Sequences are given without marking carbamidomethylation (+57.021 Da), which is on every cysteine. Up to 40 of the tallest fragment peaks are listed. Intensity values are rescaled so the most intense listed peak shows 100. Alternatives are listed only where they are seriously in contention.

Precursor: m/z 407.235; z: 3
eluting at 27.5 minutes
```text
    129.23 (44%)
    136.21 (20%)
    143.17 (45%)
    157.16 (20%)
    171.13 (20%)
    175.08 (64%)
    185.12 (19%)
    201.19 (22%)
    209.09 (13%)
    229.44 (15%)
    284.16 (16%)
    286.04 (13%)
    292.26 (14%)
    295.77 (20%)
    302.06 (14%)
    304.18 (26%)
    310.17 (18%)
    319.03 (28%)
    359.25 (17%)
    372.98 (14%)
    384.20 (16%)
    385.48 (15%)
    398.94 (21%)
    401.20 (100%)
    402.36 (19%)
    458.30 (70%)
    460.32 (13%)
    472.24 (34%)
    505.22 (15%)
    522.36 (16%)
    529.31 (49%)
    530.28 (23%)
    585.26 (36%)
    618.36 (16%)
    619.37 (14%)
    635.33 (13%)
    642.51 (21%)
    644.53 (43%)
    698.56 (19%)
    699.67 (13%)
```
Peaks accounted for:
mz,ion
175.08,y1
304.18,y2
401.20,y3
201.19,y3(2+)
472.24,y4
585.26,y5
698.56,y6
522.36,b4
635.33,b5
384.20,y3-NH3
505.22,b4-NH3
402.36,y3+i
Peptide candidates: {"[+43.0058]-NKHVLLAPER": "about even", "NK[+43.0058]HVLLAPER": "less likely"}
Too few site-determining ions to place the modification firmly.

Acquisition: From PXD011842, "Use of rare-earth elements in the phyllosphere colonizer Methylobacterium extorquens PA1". Sampled organism(s): Methylorubrum extorquens PA1. Sample details: strain: PA1; material: bacterial cells. Peptides were produced with trypsin as the protease. Mass spectrometer Orbitrap Fusion, fragmentation HCD. The fragment scans are low resolution (about ±0.5 m/z).